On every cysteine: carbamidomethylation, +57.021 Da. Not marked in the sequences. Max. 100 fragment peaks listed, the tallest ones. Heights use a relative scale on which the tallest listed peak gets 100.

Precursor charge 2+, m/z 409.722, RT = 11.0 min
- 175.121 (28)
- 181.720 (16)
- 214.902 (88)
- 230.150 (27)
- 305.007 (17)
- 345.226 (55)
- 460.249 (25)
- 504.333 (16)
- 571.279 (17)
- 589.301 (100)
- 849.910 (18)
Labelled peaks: [(175.12, "y(1)"), (345.23, "y(3)"), (460.25, "y(4)"), (589.30, "y(5)"), (230.15, "b(2)"), (571.28, "y(5)-H2O")]
Rank 1: TKEDLGR
Confidence: confident
Modifications: none; Molecular formula: C33H59N11O13; Calculated monoisotopic mass: 817.4294 Da; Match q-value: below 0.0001; Protein match: Valine--tRNA ligase (valS, P9WFS9); Residues: 111-117; Protein's organism: Mycobacterium tuberculosis; Neutral mass: 817.429 Da; Order taken from the database: T1-K2, L5-G6

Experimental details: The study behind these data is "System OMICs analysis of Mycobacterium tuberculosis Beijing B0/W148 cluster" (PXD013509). Material from Mycobacterium tuberculosis was analysed. Sample details: material: cells; medium: Middlebrook 7H9 with OADC; extract: whole-cell lysate, in-gel trypsin digest. Proteins were proteolysed with trypsin. For these measurements the instrument was Q Exactive.